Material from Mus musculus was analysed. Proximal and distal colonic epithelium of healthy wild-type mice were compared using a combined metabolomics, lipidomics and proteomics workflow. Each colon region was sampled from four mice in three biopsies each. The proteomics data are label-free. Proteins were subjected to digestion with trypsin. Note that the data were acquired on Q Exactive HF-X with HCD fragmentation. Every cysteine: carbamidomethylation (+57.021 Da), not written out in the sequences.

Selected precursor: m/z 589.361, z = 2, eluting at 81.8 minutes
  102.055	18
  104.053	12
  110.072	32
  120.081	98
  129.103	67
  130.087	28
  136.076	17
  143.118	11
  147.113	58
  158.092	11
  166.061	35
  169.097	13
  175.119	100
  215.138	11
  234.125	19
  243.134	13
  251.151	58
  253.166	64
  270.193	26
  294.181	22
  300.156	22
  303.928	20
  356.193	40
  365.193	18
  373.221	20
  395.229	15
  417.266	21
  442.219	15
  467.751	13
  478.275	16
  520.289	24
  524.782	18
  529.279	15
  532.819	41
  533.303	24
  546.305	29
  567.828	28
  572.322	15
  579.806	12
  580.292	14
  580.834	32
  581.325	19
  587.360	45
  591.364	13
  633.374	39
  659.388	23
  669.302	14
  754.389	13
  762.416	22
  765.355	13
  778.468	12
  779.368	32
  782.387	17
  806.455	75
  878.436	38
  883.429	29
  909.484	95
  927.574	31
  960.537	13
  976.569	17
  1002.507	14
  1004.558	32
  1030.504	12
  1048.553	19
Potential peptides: {"IHNLIPVMLK": "99%"}
Modifications: none | Molecular formula: C55H96N14O12S | Monoisotopic mass: 1176.7053 Da | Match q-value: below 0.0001 | Observed mass: 1176.707 Da | Order not shown by the fragments: P6-L9
Explained peaks:
  102.055	18 unknown
  104.053	12 imm. M
  110.072	32 imm. H
  120.081	98 unknown
  129.103	67 y1-H2O
  130.087	28 y1-NH3
  136.076	17 unknown
  143.118	11 unknown
  147.113	58 y1
  158.092	11 unknown
  166.061	35 unknown
  169.097	13 unknown
  175.119	100 unknown
  215.138	11 unknown
  234.125	19 unknown
  243.134	13 unknown
  251.151	58 b2
  253.166	64 unknown
  270.193	26 unknown
  294.181	22 y5++
  300.156	22 unknown
  303.928	20 unknown
  356.193	40 unknown
  365.193	18 b3
  373.221	20 unknown
  395.229	15 unknown
  417.266	21 unknown
  442.219	15 unknown
  467.751	13 unknown
  478.275	16 b4
  520.289	24 unknown
  524.782	18 unknown
  529.279	15 unknown
  532.819	41 y9++
  533.303	24 unknown
  546.305	29 unknown
  567.828	28 unknown
  572.322	15 unknown
  579.806	12 unknown
  580.292	14 unknown
  580.834	32 unknown
  581.325	19 unknown
  587.360	45 y5
  591.364	13 b5
  633.374	39 unknown
  659.388	23 unknown
  669.302	14 unknown
  754.389	13 unknown
  762.416	22 unknown
  765.355	13 unknown
  778.468	12 unknown
  779.368	32 unknown
  782.387	17 unknown
  806.455	75 unknown
  878.436	38 unknown
  883.429	29 unknown
  909.484	95 unknown
  927.574	31 y8
  960.537	13 unknown
  976.569	17 unknown
  1002.507	14 unknown
  1004.558	32 unknown
  1030.504	12 unknown
  1048.553	19 unknown